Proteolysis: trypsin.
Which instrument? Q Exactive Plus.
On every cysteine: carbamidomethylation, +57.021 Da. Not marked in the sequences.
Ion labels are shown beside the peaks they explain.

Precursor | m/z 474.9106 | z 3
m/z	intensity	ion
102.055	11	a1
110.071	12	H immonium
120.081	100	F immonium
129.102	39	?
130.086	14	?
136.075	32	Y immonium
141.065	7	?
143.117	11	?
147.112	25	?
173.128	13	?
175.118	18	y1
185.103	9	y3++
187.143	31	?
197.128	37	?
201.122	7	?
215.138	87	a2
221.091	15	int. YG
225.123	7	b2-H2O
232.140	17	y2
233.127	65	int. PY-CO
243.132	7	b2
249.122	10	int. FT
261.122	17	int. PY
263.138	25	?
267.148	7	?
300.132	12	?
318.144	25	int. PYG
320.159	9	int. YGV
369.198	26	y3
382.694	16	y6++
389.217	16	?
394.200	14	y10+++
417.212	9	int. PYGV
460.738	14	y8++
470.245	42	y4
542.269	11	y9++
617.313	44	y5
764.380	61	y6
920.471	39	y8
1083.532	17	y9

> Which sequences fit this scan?
1) ELPYGVFFTHGR 0.99